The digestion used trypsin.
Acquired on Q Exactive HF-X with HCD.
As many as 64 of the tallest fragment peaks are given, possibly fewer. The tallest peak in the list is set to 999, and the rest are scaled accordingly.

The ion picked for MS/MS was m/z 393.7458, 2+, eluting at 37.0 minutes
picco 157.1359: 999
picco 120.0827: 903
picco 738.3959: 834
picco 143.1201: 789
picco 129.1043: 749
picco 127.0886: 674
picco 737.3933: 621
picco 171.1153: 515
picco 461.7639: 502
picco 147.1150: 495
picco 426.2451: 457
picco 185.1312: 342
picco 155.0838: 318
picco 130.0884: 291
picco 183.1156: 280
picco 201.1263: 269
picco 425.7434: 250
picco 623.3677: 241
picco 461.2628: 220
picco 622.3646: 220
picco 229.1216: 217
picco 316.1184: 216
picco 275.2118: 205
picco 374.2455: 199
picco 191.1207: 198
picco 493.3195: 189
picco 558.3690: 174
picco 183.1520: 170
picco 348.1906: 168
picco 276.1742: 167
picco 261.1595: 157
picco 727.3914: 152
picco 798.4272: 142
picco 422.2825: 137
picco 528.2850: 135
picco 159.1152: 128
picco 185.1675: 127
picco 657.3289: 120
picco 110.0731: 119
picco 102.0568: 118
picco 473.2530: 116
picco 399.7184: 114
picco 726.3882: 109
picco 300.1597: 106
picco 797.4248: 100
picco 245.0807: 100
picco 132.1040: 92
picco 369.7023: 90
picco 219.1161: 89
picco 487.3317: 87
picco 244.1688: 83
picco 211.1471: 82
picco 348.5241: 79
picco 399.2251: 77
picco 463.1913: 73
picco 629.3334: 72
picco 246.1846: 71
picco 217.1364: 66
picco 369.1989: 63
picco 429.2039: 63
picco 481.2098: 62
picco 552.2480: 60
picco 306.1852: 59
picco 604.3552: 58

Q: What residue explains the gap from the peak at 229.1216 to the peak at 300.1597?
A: A difference of 71.0381 is observed; it matches alanine (A), residue mass 71.0371.

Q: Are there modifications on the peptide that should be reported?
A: None.

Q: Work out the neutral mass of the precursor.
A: 785.477 Da. Working: subtract the proton mass 1.00728 from the m/z, then multiply by 2.

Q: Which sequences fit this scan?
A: {"EVALLNK": "high"}

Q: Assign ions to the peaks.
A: 147.12 [y1]; 261.16 [y2]; 374.25 [y3]; 487.33 [y4]; 244.17 [y4++]; 558.37 [y5]; 229.12 [b2]; 300.16 [b3]; 129.10 [y1-H2O]; 130.09 [y1-NH3]; 622.36 [b6-H2O]; 102.06 [a1]; 201.13 [a2]

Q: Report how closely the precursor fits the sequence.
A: Error +15.7 ppm vs. calculated m/z 393.7396.

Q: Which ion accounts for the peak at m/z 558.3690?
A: At m/z 558.3690: y5, corresponding to the last 5 residues (ALLNK), charge 1+.

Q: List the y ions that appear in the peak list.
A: y1, y2, y3, y4 and y5.